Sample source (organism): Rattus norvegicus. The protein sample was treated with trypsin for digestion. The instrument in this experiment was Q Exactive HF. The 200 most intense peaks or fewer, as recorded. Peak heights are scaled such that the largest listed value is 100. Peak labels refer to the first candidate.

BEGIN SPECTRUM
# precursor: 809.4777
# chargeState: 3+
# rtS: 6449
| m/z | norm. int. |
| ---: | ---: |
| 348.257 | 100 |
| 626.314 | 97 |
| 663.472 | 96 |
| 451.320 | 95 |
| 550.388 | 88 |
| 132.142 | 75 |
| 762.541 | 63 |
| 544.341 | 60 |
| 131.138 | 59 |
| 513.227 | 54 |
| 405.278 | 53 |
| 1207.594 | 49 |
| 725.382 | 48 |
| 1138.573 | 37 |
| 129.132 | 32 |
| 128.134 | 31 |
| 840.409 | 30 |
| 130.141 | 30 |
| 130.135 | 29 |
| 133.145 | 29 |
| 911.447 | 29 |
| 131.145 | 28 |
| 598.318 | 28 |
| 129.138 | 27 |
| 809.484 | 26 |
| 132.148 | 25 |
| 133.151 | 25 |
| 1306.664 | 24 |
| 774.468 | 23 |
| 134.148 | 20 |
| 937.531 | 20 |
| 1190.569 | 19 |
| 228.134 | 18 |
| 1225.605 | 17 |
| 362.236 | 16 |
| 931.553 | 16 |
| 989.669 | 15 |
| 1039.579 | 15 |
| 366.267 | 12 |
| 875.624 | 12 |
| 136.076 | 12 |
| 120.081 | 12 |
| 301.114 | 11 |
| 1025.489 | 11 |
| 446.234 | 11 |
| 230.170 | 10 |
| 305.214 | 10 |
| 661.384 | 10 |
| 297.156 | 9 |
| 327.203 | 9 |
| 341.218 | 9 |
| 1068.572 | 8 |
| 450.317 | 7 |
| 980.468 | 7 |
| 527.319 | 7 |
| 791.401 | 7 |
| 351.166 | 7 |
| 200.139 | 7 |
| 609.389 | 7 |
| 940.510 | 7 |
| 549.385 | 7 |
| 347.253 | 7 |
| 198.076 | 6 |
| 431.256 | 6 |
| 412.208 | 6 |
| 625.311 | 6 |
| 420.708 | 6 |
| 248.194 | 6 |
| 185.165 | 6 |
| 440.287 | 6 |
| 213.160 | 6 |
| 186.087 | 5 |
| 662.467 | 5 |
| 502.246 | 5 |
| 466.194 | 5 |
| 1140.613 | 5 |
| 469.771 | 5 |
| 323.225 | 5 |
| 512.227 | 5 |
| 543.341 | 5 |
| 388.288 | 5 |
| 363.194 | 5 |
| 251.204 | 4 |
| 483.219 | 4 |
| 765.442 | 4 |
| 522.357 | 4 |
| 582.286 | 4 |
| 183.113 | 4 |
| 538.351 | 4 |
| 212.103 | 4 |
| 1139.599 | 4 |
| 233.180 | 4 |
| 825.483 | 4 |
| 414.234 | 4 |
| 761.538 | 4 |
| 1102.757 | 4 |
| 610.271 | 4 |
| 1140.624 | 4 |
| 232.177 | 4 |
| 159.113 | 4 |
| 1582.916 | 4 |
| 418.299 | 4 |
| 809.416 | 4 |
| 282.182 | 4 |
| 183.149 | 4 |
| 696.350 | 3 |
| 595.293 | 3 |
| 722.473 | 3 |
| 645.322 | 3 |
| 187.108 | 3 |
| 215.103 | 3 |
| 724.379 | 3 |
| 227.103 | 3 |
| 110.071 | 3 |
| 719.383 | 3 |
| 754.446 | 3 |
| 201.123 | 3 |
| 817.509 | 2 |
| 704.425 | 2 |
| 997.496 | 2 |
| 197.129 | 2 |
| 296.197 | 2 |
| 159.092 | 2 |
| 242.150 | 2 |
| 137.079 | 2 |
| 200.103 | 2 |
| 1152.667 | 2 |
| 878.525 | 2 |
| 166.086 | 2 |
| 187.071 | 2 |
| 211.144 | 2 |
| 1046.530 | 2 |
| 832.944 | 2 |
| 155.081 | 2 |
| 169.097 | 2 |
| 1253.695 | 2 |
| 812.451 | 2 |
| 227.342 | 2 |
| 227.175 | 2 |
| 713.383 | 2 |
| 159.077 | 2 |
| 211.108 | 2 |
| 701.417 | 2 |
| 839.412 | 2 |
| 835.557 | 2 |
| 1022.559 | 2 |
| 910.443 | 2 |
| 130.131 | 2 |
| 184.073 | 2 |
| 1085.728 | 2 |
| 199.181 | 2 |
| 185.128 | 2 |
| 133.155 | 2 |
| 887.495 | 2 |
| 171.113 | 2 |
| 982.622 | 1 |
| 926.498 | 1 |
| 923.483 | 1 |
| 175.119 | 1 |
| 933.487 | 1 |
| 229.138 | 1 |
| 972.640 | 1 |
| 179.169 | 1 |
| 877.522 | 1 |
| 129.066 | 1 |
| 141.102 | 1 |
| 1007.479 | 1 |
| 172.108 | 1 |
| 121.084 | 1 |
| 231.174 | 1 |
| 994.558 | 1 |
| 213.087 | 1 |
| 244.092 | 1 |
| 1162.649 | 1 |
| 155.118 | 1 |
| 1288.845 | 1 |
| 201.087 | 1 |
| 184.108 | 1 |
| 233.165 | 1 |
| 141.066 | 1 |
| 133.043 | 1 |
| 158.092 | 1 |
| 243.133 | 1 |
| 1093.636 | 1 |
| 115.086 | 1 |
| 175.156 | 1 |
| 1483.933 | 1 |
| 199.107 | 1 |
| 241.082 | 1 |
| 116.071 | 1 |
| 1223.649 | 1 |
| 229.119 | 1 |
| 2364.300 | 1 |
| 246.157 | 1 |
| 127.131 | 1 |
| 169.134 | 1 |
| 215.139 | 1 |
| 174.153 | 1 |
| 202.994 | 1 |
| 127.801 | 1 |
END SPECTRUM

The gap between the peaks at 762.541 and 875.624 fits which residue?
They sit 113.083 apart, and that matches leucine or isoleucine (L/I) (residue mass 113.084).

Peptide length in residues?
It contains 17 residues.

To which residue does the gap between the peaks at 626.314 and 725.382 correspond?
The observed gap, 99.068, agrees with the residue mass of valine (V), 99.068.

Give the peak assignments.
mz,ion
451.320,y1
550.388,y2
663.472,y3
762.541,y4
875.624,y5
989.669,y6
1102.757,y7
1288.845,y9
362.236,b1
513.227,b2
626.314,b3
725.382,b4
840.409,b5
911.447,b6
1025.489,b7
1138.573,b8
1225.605,b9
972.640,y6-NH3
1085.728,y7-NH3
1007.479,b7-H2O
1207.594,b9-H2O
1306.664,b10-H2O
598.318,a3
997.496,a7
158.092,internal AN-CO
159.077,internal DA-CO
159.113,internal SV-CO
169.097,internal SV-H2O
183.113,internal LS-H2O
185.165,internal IV-CO
186.087,internal AN
187.071,internal DA
187.108,internal SV
200.139,internal NL-CO
201.123,internal LS
213.160,internal IV
215.103,internal VD
228.134,internal NL
301.114,internal DAN
327.203,internal VLN
341.218,internal LNL
414.234,internal NLSV
440.287,internal VLNL
305.214,cleaved tag
127.131,reporter ion
128.134,reporter ion
129.132,reporter ion
129.138,reporter ion
130.131,reporter ion
130.135,reporter ion
130.141,reporter ion
131.138,reporter ion
131.145,reporter ion
132.142,reporter ion
132.148,reporter ion
133.145,reporter ion
133.151,reporter ion
133.155,reporter ion
134.148,reporter ion
229.138,internal NL M+1

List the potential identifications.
{"[+304.2071]-GC[+47.9847]IVDANLSVLNLVIVK[+304.2071]": "probable"}

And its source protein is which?
Small ribosomal subunit protein eS6 (Rps6, P62755), residues 99 to 115; number of other genes with the same peptide: 1.

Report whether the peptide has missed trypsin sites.
Missed sites: 0.

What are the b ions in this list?
b1, b2, b3, b4, b5, b6, b7, b8 and b9.

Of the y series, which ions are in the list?
y1, y2, y3, y4, y5, y6, y7 and y9.